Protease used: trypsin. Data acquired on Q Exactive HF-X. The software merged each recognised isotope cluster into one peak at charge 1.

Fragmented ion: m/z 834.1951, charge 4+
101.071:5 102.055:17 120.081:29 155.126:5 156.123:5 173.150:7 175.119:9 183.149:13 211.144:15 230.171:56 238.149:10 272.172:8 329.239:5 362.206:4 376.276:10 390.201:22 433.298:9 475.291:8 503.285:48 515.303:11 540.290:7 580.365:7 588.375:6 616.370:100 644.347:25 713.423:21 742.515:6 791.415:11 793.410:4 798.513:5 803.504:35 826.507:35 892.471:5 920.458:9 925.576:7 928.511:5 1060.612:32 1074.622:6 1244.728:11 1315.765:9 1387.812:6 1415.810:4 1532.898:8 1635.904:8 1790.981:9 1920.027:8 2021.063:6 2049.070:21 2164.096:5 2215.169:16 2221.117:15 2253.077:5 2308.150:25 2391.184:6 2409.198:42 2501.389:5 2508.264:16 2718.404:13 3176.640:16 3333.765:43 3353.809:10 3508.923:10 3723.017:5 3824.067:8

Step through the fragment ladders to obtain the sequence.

For the precursor at m/z 834.1951 in charge state 4+, the neutral mass is 3332.751 Da.

y ladder from the C-terminus, baseline water + proton = 19.018:
y1 175.119: +156.101 = R
y2 272.172: +97.053 = P
y(n) 540.290: +268.118 = a gap, perhaps H + M
y(n) 1060.612: +520.322 = a gap, perhaps K(+229.16) + Y
y(n) 1532.898: +472.286 = a gap, perhaps D + K(+229.16)
y(n) 1790.981: +258.083 = tentatively E + E
y(n) 1920.027: +129.046 = E
y(n) 2049.070: +129.043 = E
y(n) 2164.096: +115.026 = D
y(n) 2221.117: +57.021 = G
y(n) 2308.150: +87.033 = S
y(n) 2409.198: +101.048 = T
y(n) 2508.264: +99.066 = V
y(n) 2718.404: +210.140 = a gap, perhaps L/I + P
Taking the last y ion from MH+ leaves 615.35 = residues left unassigned

b fragments, read from the N-terminus, starting with one proton (1.007):
b1 390.201: +389.194 = C(+57.02) with the terminal +229.16
b2 503.285: +113.084 = L/I
b3 616.370: +113.085 = L/I
b4 713.423: +97.053 = P
b5 826.507: +113.084 = L/I
b6 925.576: +99.069 = V

These steps get as far as [TMT6plex]-C[Carbamidomethyl]LLPLVTSGDEE[258.083][472.286][520.322][268.118]PR, leaving the gaps open. Leu and Ile weigh the same, so both are written L.

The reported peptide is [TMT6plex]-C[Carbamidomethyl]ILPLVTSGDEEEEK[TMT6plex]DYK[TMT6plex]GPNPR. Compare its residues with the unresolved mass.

258.083: EE, 258.085 by calculation
472.286: K[TMT6plex]D, 472.285 by calculation
520.322: YK[TMT6plex], 520.321 by calculation
268.118: GPN, 268.117 by calculation
Its calculated mass is 3332.753 Da, and the precursor gives 3332.751.

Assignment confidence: firm
Matched peaks:
102.055 → imm E
175.119 → y1
183.149 → int LP-28
211.144 → int LP
230.171 → cleaved tag
272.172 → y2
362.206 → a1
390.201 → b1
475.291 → a2
503.285 → b2
540.290 → y5
588.375 → a3
616.370 → b3
713.423 → b4
798.513 → a5
826.507 → b5
925.576 → b6
1060.612 → y7
1532.898 → y9
1790.981 → y11
1920.027 → y12
2049.070 → y13
2164.096 → y14
2221.117 → y15
2308.150 → y16
2391.184 → y17-18
2409.198 → y17
2508.264 → y18
2718.404 → y20
3333.765 → prec